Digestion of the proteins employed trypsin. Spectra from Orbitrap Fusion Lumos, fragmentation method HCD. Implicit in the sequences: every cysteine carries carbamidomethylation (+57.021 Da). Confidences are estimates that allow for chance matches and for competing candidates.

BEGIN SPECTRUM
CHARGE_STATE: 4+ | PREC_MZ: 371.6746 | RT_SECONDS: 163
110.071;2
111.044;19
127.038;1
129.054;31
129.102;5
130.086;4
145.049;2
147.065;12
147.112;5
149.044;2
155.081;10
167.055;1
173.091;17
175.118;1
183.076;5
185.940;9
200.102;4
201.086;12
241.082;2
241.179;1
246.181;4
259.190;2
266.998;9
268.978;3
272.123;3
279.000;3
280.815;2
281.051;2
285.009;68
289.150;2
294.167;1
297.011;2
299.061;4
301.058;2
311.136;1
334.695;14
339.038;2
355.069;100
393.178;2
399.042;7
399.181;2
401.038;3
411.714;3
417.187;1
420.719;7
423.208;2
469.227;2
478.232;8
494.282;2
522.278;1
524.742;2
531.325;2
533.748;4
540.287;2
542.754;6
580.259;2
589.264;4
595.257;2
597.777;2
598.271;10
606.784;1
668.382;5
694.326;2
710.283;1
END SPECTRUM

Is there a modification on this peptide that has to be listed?
Reportable modification: yes; deamidation on N6.

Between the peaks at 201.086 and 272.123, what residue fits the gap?
Spacing 71.037 -> alanine (A), residue mass 71.037.

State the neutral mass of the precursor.
Evaluating 4 × (m/z − 1.00728) gives 1482.669 Da.

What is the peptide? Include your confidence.
AEAQEN[Deamidated]GDHREVK
Reliability: high
Competing matches: none found

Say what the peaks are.
110.071 imm(H), 129.102 y1-H2O, 130.086 y1-NH3, 147.112 y1, 173.091 a2, 183.076 b2-H2O, 201.086 b2, 246.181 y2, 272.123 b3, 280.815 y7 3+, 334.695 y5 2+, 411.714 y7-H2O 2+, 420.719 y7 2+, 423.208 int HRE, 469.227 y8-H2O 2+, 478.232 y8 2+, 522.278 int HREV, 531.325 y4, 533.748 y9-H2O 2+, 542.754 y9 2+, 597.777 y10-H2O 2+, 598.271 y10-NH3 2+, 606.784 y10 2+, 668.382 y5